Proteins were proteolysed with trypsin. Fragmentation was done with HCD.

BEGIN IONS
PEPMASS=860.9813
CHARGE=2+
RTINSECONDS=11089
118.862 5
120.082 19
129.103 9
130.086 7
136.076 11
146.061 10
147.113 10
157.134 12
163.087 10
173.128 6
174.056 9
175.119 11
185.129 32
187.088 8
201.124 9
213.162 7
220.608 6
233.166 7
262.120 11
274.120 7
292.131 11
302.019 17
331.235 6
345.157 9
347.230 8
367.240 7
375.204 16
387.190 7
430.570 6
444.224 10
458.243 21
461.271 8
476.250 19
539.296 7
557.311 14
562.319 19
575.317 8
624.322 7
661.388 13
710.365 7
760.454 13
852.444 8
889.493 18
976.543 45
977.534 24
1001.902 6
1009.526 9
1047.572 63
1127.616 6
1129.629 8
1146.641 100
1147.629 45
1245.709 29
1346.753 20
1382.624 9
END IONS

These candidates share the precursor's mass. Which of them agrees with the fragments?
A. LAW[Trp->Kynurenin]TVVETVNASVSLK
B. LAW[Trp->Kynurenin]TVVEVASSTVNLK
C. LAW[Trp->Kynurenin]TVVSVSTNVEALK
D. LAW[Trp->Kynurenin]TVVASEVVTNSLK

D, namely LAW[Trp->Kynurenin]TVVASEVVTNSLK.

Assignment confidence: 90%
Ions assigned:
  1146.641 y11
  1047.572 y10
  976.543 y9
  185.129 b2
  1245.709 y12
  458.243 b4-18
  1346.753 y13
  476.250 b4
  562.319 y5
  889.493 y8
  375.204 b3
  557.311 b5-18
  661.388 y6
  760.454 y7
  157.134 a2
  292.131 int. W[Trp->Kynurenin]T
  262.120 int. AW[Trp->Kynurenin]
  147.113 y1
  129.103 y1-18
  201.124 int. TV
  1129.629 y11-17
  347.230 y3
  575.317 b5
  461.271 y4
  130.086 y1-17
  387.190 int. VASE
  274.120 int. W[Trp->Kynurenin]T-18
  173.128 int. TV-28